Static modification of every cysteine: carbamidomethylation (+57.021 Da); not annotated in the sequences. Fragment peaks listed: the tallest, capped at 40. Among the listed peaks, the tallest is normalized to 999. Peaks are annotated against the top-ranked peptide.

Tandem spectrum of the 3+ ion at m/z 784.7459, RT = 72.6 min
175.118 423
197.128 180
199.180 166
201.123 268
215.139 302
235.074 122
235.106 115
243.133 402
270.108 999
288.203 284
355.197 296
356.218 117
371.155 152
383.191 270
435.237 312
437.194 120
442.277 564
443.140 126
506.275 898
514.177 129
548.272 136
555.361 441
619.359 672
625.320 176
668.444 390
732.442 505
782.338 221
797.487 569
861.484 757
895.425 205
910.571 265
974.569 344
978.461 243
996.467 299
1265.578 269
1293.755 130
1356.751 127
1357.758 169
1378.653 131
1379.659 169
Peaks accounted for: y1 +R (175.12), y2 +I (288.20), y3 +M(ox) (435.24), y4 +A (506.28), y5 +L (619.36), y6 +L (732.44), y7 +E (861.48), y8 +I (974.57), y12 (1356.75), b2 +IS (201.12), b5 +FAE (548.27), b7 +SM(ox) (782.34), b8 +I (895.43), b9 +T (996.47), b12 +PGD (1265.58), b13 +I (1378.65), y4-CH4SO (442.28), y5-CH4SO (555.36), y6-CH4SO (668.44), y7-CH4SO (797.49), y8-CH4SO (910.57), b9-H2O (978.46), int(IT-H2O) (197.13), int(IT) (215.14), int(SM(ox)) (235.07), int(SF) (235.11), int(IE) (243.13), int(PGD) (270.11), int(IIE) (356.22), int(TPGD) (371.16), int(PGDI) (383.19), int(PGDIIE) (625.32), y12 isotope (1357.76), b13 isotope (1379.66)
Candidates: {"ISFAESM(ox)ITPGDIIELLAM(ox)IR": 0.99}
PTMs: oxidation on M7 and oxidation on M19
Chemical formula: C104H174N24O33S2
Calculated monoisotopic mass: 2351.2117 Da
Precursor mass error: +1.8 ppm
Share of listed intensity explained: 92%
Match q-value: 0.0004
Organism: Methanothermobacter thermautotrophicus

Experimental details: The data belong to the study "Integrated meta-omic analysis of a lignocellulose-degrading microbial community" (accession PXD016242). Conditions of this sample: organism: SEM1b microbial consortium (Ruminiclostridium thermocellum, Coprothermobacter proteolyticus, Methanothermobacter thermautotrophicus and others); material: cells from culture; medium: spruce cellulose medium; time: 18 h. Enzymatic digestion was performed using trypsin. Recorded with HCD fragmentation (instrument: Q Exactive).